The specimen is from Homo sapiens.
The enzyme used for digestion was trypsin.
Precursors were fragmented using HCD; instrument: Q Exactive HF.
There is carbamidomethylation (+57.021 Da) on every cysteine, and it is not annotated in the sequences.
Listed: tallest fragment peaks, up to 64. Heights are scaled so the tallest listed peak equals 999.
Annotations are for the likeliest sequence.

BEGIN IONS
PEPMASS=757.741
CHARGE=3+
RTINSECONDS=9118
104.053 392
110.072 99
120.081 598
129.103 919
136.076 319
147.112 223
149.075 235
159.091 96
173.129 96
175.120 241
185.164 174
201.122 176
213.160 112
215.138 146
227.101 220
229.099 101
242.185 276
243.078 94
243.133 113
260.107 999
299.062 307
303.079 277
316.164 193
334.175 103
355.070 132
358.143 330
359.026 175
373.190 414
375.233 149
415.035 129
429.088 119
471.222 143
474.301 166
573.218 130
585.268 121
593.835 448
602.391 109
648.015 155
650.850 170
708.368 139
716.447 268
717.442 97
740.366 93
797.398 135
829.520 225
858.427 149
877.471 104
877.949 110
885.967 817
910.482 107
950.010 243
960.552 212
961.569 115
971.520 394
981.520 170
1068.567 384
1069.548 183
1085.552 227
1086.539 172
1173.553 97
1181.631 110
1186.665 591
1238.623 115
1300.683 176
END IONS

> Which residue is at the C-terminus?
R (arginine).

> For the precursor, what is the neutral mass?
Neutral mass = 3 × (m/z − 1.00728) = 2270.201 Da.

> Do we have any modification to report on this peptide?
No, none.

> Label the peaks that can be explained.
immonium M at 104.053 | internal LS-28 at 173.129 | y1 at 175.120 | internal VL-28 at 185.164 | internal LS at 201.122 | internal VL at 213.160 | internal EI-28 at 215.138 | internal PE at 227.101 | internal PM at 229.099 | internal LK at 242.185 | b2-17 at 243.078 | internal EI at 243.133 | b2 at 260.107 | internal PME at 358.143 | b3 at 373.190 | y3 at 375.233 | y4 at 474.301 | internal PMEIN at 585.268 | y10^2 at 593.835 | y5 at 602.391 | y11^2 at 650.850 | y6 at 716.447 | y7 at 829.520 | b7 at 858.427 | y15^2 at 885.967 | y16^2 at 950.010 | y8 at 960.552 | b8 at 971.520 | b9 at 1085.552 | y10 at 1186.665 | y11 at 1300.683

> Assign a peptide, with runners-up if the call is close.
  MQLKPMEINPEMLNKVLSR	high

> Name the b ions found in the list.
b2, b3, b7, b8 and b9.

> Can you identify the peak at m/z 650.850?
Peak m/z 650.850 -> y11^2: the last 11 residues (NPEMLNKVLSR), charge 2+.